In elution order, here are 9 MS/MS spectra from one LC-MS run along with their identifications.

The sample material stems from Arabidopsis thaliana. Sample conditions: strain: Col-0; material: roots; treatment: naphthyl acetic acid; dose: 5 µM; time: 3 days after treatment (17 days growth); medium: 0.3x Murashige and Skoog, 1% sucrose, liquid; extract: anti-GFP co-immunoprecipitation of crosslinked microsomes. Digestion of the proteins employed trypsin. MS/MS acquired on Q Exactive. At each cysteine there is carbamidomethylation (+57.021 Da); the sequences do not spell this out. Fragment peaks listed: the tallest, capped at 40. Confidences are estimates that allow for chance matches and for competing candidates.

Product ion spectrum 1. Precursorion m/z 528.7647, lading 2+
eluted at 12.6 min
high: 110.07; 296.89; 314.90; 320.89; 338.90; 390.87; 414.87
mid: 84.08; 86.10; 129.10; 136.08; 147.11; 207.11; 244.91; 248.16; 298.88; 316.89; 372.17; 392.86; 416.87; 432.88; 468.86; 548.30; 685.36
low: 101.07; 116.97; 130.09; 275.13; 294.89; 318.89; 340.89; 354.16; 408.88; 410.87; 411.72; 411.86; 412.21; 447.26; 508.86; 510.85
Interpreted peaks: 84.08 (Imm-K-NH3), 101.07 (Imm-Q), 110.07 (Imm-H), 129.10 (y(1)-H2O), 130.09 (y(1)-NH3), 136.08 (Imm-Y), 147.11 (y(1)), 207.11 (a(2)), 248.16 (y(2)), 354.16 (b(3)-H2O), 372.17 (b(3)), 411.72 (y(7)^2+), 447.26 (y(4)), 548.30 (y(5)), 685.36 (y(6))
Candidate peptides:
  AYHHTAQTK | almost certain, 99%
Calculated mass: 1055.5148 Da; Precursor mass error: +0.0 ppm; Observed mass: 1055.515 Da

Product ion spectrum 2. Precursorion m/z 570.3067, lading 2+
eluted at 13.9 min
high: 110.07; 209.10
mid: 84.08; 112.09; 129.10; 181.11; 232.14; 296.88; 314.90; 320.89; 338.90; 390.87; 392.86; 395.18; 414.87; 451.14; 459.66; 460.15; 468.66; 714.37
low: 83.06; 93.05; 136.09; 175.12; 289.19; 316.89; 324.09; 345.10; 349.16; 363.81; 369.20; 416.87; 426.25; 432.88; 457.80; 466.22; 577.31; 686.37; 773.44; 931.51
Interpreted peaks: 84.08 (Imm-K-NH3), 110.07 (Imm-H), 129.10 (y(1)-H2O), 181.11 (a(2)), 209.10 (b(2)), 289.19 (y(3)), 349.16 (b(4)-H2O), 426.25 (y(4)), 577.31 (b(6)), 686.37 (a(7)), 714.37 (b(7)), 773.44 (y(7)), 931.51 (y(9))
Candidate peptides:
  HAGTPLHHAAK | almost certain, 99%
Calculated mass: 1138.5996 Da; Precursor mass error: -0.6 ppm; Observed mass: 1138.599 Da

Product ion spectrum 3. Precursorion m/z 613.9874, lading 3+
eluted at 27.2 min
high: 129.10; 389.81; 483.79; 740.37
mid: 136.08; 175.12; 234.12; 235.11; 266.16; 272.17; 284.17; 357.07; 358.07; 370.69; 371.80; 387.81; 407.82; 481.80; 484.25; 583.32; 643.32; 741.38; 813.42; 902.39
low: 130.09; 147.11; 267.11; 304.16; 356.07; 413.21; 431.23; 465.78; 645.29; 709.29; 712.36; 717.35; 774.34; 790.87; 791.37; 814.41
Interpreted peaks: 129.10 (y(1)-H2O), 130.09 (y(1)-NH3), 147.11 (y(1)), 266.16 (y(2)-H2O), 284.17 (y(2)), 413.21 (y(3)), 484.25 (y(4)), 583.32 (y(5)), 712.36 (y(6)), 790.87 (y(14)-H2O^2+), 791.37 (y(14)-NH3^2+), 813.42 (y(7))
Candidate peptides:
  LKQAKEEAETEVAEHK | highly likely, 90%
Calculated mass: 1838.9374 Da; Precursor mass error: +1.6 ppm; Organism: Arabidopsis thaliana; Observed mass: 1838.940 Da

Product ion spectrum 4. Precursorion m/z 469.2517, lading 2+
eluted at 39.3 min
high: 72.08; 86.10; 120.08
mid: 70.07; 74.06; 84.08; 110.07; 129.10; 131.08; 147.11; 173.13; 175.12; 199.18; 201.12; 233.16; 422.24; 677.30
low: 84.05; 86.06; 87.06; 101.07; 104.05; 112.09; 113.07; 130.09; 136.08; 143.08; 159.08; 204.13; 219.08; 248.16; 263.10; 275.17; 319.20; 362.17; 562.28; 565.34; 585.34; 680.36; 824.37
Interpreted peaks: 72.08 (Imm-V), 74.06 (Imm-T), 84.08 (Imm-K-NH3), 120.08 (Imm-F), 129.10 (y(1)-H2O), 130.09 (y(1)-NH3), 131.08 (a(2)), 147.11 (y(1)), 159.08 (b(2)), 201.12 (y(4)-NH3^2+), 248.16 (y(2)), 319.20 (y(3)), 565.34 (y(5)), 680.36 (y(6))
Candidate peptides:
  GTVDFVATK | almost certain, 99%
Calculated mass: 936.4916 Da; Precursor mass error: -3.0 ppm; Observed mass: 936.489 Da

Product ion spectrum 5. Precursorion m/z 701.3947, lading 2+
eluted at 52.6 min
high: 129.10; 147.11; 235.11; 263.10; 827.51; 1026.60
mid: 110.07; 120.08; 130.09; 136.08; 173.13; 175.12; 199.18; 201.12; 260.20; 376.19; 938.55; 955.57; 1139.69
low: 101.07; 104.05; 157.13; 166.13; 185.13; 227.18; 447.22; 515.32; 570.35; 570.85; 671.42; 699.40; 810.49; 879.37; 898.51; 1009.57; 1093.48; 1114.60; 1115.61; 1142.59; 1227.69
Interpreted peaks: 101.07 (Imm-Q), 120.08 (Imm-F), 129.10 (y(1)-H2O), 130.09 (y(1)-NH3), 147.11 (y(1)), 157.13 (internal LA-CO), 185.13 (internal LA), 235.11 (a(2)), 260.20 (y(2)), 263.10 (b(2)), 376.19 (b(3)), 447.22 (b(4)), 515.32 (y(5)), 570.35 (y(11)^2+), 570.85 (y(11)^2+ iso1), 671.42 (y(6)), 810.49 (y(8)-NH3), 827.51 (y(8)), 938.55 (y(9)-NH3), 955.57 (y(9)), 1009.57 (y(10)-NH3), 1026.60 (y(10)), 1114.60 (a(11)), 1139.69 (y(11)), 1142.59 (b(11))
Candidate peptides:
  DFLAQGVRPSALK | almost certain, 99%
Calculated mass: 1400.7776 Da; Precursor mass error: -2.0 ppm; Observed mass: 1400.775 Da

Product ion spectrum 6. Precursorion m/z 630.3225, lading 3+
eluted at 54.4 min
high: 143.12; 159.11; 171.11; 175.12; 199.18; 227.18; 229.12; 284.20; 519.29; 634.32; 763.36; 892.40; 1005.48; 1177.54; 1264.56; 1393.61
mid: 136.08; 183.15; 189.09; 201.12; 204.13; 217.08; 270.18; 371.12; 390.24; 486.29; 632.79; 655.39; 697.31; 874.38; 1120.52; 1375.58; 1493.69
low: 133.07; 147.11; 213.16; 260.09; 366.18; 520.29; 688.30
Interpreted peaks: 143.12 (internal LG-CO), 171.11 (internal LG), 175.12 (y(1)), 189.09 (internal ES-CO), 199.18 (a(2)), 201.12 (internal VE-CO), 213.16 (internal IV), 217.08 (internal ES), 227.18 (b(2)), 229.12 (internal VE), 260.09 (internal SGD), 270.18 (internal GIV), 284.20 (b(3)), 390.24 (y(3)), 519.29 (y(4)), 632.79 (y(11)^2+), 634.32 (y(5)), 688.30 (y(12)-H2O^2+), 697.31 (y(12)^2+), 763.36 (y(6)), 874.38 (y(7)-H2O), 892.40 (y(7)), 1005.48 (y(8)), 1120.52 (y(9)), 1177.54 (y(10)), 1264.56 (y(11)), 1375.58 (y(12)-H2O), 1393.61 (y(12))
Candidate peptides:
  ILGIVESGDIEEDESKR | almost certain, 99%
Calculated mass: 1887.9426 Da; Precursor mass error: +1.6 ppm; Observed mass: 1887.946 Da

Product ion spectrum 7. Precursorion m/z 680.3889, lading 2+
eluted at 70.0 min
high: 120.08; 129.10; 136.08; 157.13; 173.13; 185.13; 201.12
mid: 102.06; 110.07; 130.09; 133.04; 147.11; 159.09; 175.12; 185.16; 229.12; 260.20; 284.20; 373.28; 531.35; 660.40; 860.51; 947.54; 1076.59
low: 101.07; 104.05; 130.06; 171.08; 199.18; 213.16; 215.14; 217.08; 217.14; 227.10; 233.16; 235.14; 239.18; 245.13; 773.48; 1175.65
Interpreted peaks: 102.06 (Imm-E), 129.10 (y(1)-H2O), 130.09 (y(1)-NH3), 147.11 (y(1)), 157.13 (a(2)), 173.13 (internal SL-CO), 185.13 (b(2)), 185.16 (internal LV-CO), 201.12 (internal SL), 213.16 (internal LV), 217.08 (internal ES), 229.12 (internal VE), 260.20 (y(2)), 284.20 (b(3)), 373.28 (y(3)), 531.35 (y(5)), 660.40 (y(6)), 773.48 (y(7)), 860.51 (y(8)), 947.54 (y(9)), 1076.59 (y(10)), 1175.65 (y(11))
Candidate peptides:
  ALVESSLESALLK | almost certain, 99%
Calculated mass: 1358.7657 Da; Precursor mass error: -1.8 ppm; Observed mass: 1358.763 Da

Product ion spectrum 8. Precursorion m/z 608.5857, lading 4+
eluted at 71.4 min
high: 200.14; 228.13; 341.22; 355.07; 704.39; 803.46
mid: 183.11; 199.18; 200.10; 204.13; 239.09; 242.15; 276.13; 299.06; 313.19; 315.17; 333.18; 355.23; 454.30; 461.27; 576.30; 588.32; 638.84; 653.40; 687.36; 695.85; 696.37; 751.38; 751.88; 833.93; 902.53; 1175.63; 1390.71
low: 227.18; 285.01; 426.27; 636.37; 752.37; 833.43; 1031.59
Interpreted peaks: 199.18 (internal IL-CO), 200.10 (internal QA), 200.14 (a(2)), 204.13 (y(2)), 227.18 (internal IL), 228.13 (b(2)), 242.15 (internal IQ), 276.13 (internal FQ), 313.19 (internal IQA), 315.17 (y(3)-H2O), 333.18 (y(3)), 341.22 (b(3)), 355.23 (internal LIQ), 426.27 (internal LIQA), 454.30 (b(4)), 461.27 (y(4)), 576.30 (y(5)), 588.32 (y(11)^2+), 636.37 (b(6)-NH3), 638.84 (y(12)^2+), 653.40 (b(6)), 695.85 (y(13)^2+), 704.39 (y(6)), 751.38 (y(14)-NH3^2+), 751.88 (y(14)-NH3^2+ iso1), 803.46 (y(7)), 833.43 (y(15)^2+), 902.53 (y(8)), 1175.63 (y(11)), 1390.71 (y(13))
Candidate peptides:
  NILIQAIFQNTGSEVVKDKEGK | almost certain, 99%
Calculated mass: 2430.3118 Da; Precursor mass error: +0.8 ppm; Observed mass: 2430.314 Da

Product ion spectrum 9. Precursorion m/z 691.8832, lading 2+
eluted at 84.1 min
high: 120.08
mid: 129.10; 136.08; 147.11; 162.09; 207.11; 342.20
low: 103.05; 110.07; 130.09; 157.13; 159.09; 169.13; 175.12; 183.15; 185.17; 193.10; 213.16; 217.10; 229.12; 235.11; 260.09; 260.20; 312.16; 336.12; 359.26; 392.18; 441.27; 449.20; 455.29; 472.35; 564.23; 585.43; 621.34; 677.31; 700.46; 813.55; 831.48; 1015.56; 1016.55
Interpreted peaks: 120.08 (Imm-F), 129.10 (y(1)-H2O), 130.09 (y(1)-NH3), 136.08 (Imm-Y), 147.11 (y(1)), 185.17 (internal IV-CO), 207.11 (a(2)), 213.16 (internal IV), 217.10 (b(2)-H2O), 229.12 (internal LD), 235.11 (b(2)), 260.09 (internal SDG), 260.20 (y(2)), 336.12 (internal DGY), 342.20 (internal LDL), 359.26 (y(3)), 392.18 (internal YLD), 449.20 (internal DGYL), 455.29 (internal LDLI), 472.35 (y(4)), 585.43 (y(5)), 700.46 (y(6)), 813.55 (y(7))
Candidate peptides:
  FSDGYLDLIVLK | almost certain, 99%
Calculated mass: 1381.7493 Da; Precursor mass error: +1.8 ppm; Observed mass: 1381.752 Da